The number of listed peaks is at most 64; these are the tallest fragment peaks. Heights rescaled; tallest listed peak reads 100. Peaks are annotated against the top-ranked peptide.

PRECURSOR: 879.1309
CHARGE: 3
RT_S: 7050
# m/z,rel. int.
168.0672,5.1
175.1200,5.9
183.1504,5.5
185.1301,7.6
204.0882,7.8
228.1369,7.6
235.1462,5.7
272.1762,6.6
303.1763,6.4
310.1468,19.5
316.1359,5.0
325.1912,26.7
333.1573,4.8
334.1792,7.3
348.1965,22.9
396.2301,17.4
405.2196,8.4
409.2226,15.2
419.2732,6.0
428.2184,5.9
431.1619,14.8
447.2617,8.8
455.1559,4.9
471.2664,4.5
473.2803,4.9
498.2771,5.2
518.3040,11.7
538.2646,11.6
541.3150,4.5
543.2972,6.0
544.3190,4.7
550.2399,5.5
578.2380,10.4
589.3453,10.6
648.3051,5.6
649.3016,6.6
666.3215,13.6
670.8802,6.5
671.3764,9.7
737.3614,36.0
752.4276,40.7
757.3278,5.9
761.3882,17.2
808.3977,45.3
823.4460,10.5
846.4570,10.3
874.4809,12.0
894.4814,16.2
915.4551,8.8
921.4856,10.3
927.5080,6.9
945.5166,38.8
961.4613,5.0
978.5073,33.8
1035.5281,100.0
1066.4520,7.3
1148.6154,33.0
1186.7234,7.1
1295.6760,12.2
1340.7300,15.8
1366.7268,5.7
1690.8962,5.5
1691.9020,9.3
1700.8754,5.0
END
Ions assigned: 310.1468 y(2); 409.2226 y(3); 538.2646 y(4); 666.3215 y(5); 737.3614 y(6); 808.3977 y(7); 921.4856 y(8); 978.5073 y(9); 1035.5281 y(10); 1148.6154 y(11); 1295.6760 y(12); 1366.7268 y(13); 1690.8962 y(16); 185.1301 b(2); 348.1965 b(3); 447.2617 b(4); 518.3040 b(5); 589.3453 b(6); 761.3882 b(8); 874.4809 b(9); 945.5166 b(10); 1340.7300 b(14); 648.3051 y(5)-18; 649.3016 y(5)-17; 927.5080 b(10)-18; 419.2732 a(4); 228.1369 int IN; 325.1912 int PIN; 333.1573 int NAF; 334.1792 int AYV; 396.2301 int APIN; 405.2196 int AYVA; 428.2184 int AQEV; 543.2972 int PINAF; 1691.9020 y(16) 13C
Sequence: LAYVAAGDLAPINAFIGGLAAQEVM(+31.99)K [0.90]
Bond coverage: 20 of 25
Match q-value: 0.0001
Observed mass: 2634.371 Da
Order not shown by the fragments: L1-A2, G7-D8, P11-N13, M25-K26

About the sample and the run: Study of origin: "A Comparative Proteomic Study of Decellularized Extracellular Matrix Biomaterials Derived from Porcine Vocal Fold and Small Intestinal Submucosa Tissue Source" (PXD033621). The analysed material came from Sus scrofa. Sample details: material: small intestinal submucosa; treatment: decellularized (commercial). The protease used was trypsin. MS used: Orbitrap Fusion.